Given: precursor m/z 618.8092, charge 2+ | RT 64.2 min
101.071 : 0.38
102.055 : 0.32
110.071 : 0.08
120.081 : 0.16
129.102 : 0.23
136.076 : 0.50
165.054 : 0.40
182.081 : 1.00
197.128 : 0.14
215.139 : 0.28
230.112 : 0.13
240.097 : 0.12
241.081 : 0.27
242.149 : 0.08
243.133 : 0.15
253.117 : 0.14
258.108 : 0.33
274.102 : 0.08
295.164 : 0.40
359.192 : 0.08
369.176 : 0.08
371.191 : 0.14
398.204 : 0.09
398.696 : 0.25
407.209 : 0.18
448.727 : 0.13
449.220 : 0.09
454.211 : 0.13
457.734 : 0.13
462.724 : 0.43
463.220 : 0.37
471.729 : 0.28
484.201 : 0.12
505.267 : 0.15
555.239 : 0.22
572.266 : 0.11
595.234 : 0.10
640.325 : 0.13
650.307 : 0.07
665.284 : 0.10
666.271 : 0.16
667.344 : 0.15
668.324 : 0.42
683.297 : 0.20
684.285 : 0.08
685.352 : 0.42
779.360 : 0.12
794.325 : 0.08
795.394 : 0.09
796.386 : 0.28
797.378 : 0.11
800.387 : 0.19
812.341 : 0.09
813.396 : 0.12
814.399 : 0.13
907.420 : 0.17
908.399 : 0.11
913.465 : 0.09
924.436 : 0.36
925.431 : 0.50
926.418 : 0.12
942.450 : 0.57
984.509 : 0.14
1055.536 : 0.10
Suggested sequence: QEKDALQEIY
Reliability: 0.99
Mods: none | Formula: C54H85N13O20 | Theoretical neutral mass: 1235.6034 Da | Error: +0.4 ppm | Source protein: 1-acyl-sn-glycerol-3-phosphate acyltransferase gamma (AGPAT3, Q9NRZ7) | Order taken from the database: Q1-E2, K3-A5
Fragment ions: 101.071 [a1] | 102.055 [E immonium] | 136.076 [Y immonium] | 182.081 [y1] | 215.139 [EI-CO internal] | 230.112 [a2] | 240.097 [b2-H2O] | 241.081 [b2-NH3] | 242.149 [LQ internal] | 243.133 [EI internal] | 258.108 [b2] | 295.164 [y2] | 369.176 [b3-NH3] | 371.191 [LQE internal] | 398.204 [b7-H2O 2+] | 398.696 [b7-NH3 2+] | 407.209 [b7 2+] | 462.724 [b8-H2O 2+] | 463.220 [b8-NH3 2+] | 471.729 [b8 2+] | 484.201 [b4-NH3] | 555.239 [b5-NH3] | 572.266 [b5] | 667.344 [b6-H2O] | 668.324 [b6-NH3] | 685.352 [b6] | 795.394 [b7-H2O] | 796.386 [b7-NH3] | 924.436 [b8-H2O] | 925.431 [b8-NH3] | 942.450 [b8] | 1055.536 [b9]

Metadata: Taxon: Homo sapiens. Conditions of this sample: material: prefrontal cortex, sarkosyl-insoluble filament extract; clinical group: FTLD-TDP type C; extract: sarkosyl-insoluble, chymotrypsin digest; fraction: 1. Digestion of the proteins employed chymotrypsin. MS/MS on Q Exactive Plus, fragmentation by HCD.